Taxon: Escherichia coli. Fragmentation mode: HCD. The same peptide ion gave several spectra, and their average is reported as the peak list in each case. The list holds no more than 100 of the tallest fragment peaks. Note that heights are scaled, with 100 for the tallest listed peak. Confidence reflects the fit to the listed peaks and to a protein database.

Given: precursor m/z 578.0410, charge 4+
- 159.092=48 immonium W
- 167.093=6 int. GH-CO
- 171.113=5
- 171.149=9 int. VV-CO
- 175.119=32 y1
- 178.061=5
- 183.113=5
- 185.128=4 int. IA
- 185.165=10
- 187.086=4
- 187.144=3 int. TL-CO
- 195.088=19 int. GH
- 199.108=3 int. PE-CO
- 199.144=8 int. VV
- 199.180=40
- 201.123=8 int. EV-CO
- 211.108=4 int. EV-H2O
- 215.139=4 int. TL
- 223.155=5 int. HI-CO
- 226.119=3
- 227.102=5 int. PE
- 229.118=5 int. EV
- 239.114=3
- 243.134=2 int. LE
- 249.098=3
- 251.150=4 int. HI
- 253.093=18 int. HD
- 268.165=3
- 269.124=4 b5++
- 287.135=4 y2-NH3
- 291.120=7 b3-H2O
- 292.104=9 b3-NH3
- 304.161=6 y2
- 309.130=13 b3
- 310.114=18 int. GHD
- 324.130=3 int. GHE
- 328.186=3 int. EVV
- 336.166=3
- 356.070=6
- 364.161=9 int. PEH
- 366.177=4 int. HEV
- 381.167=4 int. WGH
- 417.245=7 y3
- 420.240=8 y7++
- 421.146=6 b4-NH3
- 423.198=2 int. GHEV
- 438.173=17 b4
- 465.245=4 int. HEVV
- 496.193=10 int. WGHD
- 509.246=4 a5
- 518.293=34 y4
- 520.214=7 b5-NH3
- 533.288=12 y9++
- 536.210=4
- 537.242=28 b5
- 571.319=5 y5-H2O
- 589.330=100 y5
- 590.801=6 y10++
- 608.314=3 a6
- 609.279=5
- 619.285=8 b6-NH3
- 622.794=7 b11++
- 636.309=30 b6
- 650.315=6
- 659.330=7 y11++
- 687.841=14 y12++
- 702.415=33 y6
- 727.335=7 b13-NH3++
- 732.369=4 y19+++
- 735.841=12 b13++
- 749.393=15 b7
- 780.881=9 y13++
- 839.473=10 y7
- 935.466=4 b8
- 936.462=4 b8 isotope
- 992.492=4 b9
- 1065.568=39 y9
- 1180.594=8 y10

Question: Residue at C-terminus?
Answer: Residue: arginine (R).

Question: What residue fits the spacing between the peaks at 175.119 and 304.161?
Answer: Observed 129.042, residue mass 129.043, matched to glutamate (E).

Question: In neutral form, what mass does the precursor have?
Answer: It is 2308.135 Da, since (m/z − 1.00728) × 4 gives that value.

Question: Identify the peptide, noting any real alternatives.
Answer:
  NGHEVVLWGHDPEHIATLER: high, 99%

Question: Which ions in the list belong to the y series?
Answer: y1, y2, y3, y4, y5, y6, y7, y9, y10, y11, y12, y13 and y19.